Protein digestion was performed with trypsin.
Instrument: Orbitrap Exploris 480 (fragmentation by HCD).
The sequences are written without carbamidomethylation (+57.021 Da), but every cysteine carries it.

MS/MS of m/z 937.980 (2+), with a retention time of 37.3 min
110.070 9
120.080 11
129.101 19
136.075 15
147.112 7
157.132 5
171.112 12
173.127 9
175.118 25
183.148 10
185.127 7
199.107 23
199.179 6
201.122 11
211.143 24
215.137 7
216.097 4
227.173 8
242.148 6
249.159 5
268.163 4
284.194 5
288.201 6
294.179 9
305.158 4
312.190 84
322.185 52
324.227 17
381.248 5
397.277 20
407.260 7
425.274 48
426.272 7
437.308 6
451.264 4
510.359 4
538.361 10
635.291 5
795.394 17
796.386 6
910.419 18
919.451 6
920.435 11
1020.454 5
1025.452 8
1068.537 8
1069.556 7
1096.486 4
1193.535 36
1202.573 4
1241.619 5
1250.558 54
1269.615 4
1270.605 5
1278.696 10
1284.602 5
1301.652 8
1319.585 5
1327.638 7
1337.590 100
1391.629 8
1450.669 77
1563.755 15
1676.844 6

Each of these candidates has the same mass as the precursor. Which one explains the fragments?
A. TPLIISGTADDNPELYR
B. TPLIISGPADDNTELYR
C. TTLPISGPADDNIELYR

Candidate B. Tally of matched b and y ions: 12 for A, 16 for B and 3 for C.

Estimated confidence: secure, 99%
Fragment annotation: y12 (1337.590), b3 (312.190), y13 (1450.669), y11 (1250.558), b4 (425.274), y10 (1193.535), y1 (175.118), PL internal (211.143), b2 (199.107), a4 (397.277), y7 (910.419), PLI internal (324.227), y6 (795.394), immonium Y (136.075), y14 (1563.755), a2 (171.112), IS internal (201.122), PL-CO internal (183.148), b5 (538.361), IS-CO internal (173.127), b3-H2O (294.179), LI internal (227.173), y8 (1025.452), b4-H2O (407.260), LI-CO internal (199.179), y15 (1676.844), PLII internal (437.308), y12-H2O (1319.585), a3 (284.194), a5 (510.359), y9 (1096.486), y3 (451.264), NT internal (216.097)